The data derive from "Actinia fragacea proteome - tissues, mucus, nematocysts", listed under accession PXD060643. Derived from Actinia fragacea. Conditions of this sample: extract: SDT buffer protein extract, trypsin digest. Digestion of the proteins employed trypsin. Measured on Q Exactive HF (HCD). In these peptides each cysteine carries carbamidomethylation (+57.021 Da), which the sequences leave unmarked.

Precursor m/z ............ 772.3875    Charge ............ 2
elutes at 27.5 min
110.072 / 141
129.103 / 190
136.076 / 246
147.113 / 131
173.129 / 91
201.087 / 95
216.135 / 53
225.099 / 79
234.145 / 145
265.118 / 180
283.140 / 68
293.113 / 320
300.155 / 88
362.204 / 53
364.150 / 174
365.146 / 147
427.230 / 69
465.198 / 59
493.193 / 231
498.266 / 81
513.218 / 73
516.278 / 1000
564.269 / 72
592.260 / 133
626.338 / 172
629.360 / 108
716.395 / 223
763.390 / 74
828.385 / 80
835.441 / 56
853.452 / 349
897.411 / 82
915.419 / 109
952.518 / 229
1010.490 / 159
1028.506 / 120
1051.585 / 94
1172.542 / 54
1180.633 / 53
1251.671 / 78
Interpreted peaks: 147.113 is y1 | 234.145 is y2 | 362.204 is y4 | 516.278 is y6 | 629.360 is y7 | 716.395 is y8 | 853.452 is y9 | 427.230 is y9 2+ | 952.518 is y10 | 1051.585 is y11 | 1180.633 is y12 | 1251.671 is y13 | 626.338 is y13 2+ | 293.113 is b2 | 364.150 is b3 | 493.193 is b4 | 592.260 is b5 | 828.385 is b7 | 915.419 is b8 | 1028.506 is b9 | 129.103 is y1-H2O | 216.135 is y2-H2O | 498.266 is y6-H2O | 835.441 is y9-H2O | 897.411 is b8-H2O | 1010.490 is b9-H2O | 265.118 is a2 | 465.198 is a4 | 564.269 is a5 | 763.390 is parent-H2O 2+ | 201.087 is internal EA | 225.099 is internal HS | 283.140 is internal PGGA | 300.155 is internal AEV | 110.072 is Imm-H | 136.076 is Imm-Y
Call: YEAEVVHSIPGGASK (probable, 90%)
Modifications: none | Theoretical neutral mass: 1542.7678 Da | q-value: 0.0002 | Protein: Vitellogenin-1-like isoform X1 (LOC116292966, A0A6P8HU09) | Location: 31-45 | Measured neutral mass: 1542.760 Da | Residues whose order the peaks leave open: Y1-E2, P10-G11, G12-A13